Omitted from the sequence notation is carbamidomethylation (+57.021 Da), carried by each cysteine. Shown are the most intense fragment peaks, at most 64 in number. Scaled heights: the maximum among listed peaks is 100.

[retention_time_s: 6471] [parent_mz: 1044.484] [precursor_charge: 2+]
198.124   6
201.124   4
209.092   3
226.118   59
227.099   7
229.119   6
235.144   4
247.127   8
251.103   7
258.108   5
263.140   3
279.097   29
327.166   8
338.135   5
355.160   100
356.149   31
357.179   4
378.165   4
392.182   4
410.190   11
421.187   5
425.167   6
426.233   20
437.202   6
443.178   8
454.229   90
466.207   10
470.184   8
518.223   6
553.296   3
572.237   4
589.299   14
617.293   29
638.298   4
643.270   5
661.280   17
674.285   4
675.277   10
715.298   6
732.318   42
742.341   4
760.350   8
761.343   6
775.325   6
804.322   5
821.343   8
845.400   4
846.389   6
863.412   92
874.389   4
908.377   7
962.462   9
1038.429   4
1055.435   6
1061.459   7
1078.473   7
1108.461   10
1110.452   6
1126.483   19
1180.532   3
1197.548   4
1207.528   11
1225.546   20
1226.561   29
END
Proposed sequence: FGFNPEESFAVPQEVYDL (near certain)
Elemental formula: C98H134N20O31
Monoisotopic mass: 2086.9524 Da
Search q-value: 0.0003
Precursor neutral mass: 2086.953 Da
What each peak is: 247.127 = y2, 410.190 = y3, 638.298 = y5, 863.412 = y7, 466.207 = b4, 821.343 = b7, 908.377 = b8, 1055.435 = b9, 1126.483 = b10, 1225.546 = b11, 229.119 = y2-H2O, 392.182 = y3-H2O, 845.400 = y7-H2O, 846.389 = y7-NH3, 674.285 = b6-H2O, 675.277 = b6-NH3, 804.322 = b7-NH3, 1038.429 = b9-NH3, 1108.461 = b10-H2O, 1207.528 = b11-H2O, 1197.548 = a11, 355.160 = internal-PQE, 378.165 = internal-VYD, 443.178 = internal-PEES, 454.229 = internal-VPQE, 470.184 = internal-NPEE, 617.293 = internal-PQEVY, 661.280 = internal-PEESFA, 732.318 = internal-PQEVYD

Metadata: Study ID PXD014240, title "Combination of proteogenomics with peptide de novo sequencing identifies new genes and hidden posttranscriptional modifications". Sampled organism(s): Sordaria macrospora. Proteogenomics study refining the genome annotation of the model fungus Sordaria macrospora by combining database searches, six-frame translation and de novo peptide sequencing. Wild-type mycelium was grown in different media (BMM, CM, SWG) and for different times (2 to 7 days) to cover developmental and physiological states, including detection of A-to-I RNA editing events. Conditions of this sample: strain: R19027 (wild type); genotype: wild type; genome: PRJNA391581; material: mycelium; time: 7 days; medium: BMM liquid medium; method: trypsin digestion, pH 8. enzyme=trypsin.